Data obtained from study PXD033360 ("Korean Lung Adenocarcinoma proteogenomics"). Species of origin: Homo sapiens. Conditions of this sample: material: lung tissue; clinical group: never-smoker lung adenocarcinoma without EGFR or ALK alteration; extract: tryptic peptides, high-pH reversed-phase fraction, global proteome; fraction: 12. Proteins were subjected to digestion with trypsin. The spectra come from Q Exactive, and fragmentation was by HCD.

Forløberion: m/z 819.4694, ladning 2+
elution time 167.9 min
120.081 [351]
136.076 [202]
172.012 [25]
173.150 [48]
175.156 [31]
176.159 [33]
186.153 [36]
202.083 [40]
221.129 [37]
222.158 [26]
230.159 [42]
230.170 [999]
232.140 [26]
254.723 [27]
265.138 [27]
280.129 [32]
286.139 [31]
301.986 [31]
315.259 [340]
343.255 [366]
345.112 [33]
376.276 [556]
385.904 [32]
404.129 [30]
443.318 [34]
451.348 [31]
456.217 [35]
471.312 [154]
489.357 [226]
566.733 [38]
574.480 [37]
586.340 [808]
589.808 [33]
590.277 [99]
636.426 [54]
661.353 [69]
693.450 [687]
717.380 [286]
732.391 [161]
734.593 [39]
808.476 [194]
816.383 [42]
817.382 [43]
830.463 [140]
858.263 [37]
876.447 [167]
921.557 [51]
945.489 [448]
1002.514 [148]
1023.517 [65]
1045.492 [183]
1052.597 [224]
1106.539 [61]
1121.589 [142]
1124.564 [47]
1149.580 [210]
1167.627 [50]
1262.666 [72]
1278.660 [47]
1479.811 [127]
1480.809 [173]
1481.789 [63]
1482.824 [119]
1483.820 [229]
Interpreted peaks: 376.276 (y1), 489.357 (y2), 636.426 (y3), 693.450 (y4), 808.476 (y5), 921.557 (y6), 1052.597 (y7), 1167.627 (y8), 343.255 (b1), 471.312 (b2), 586.340 (b3), 717.380 (b4), 830.463 (b5), 945.489 (b6), 1002.514 (b7), 1149.580 (b8), 1262.666 (b9), 1278.660 (y9-NH3), 315.259 (a1), 443.318 (a2), 1121.589 (a8), 286.139 (internal LDG), 120.081 (imm F), 230.170 (intact tag)
Rank 1: [TMT6plex]-LQDMLDGFIK[TMT6plex]
Conf.: secure
Other contenders: none close
Modifications: a TMT 6/10/11-plex tag on the N-terminus and a TMT 6/10/11-plex tag on K10
Formula: C69[13C]8H126N14[15N]2O20S
Mass error: -1.3 ppm
Explained intensity: 71%
Source protein: Eukaryotic translation initiation factor 5 (EIF5, P55010)
Protein positions: 85-94
Taxon: Homo sapiens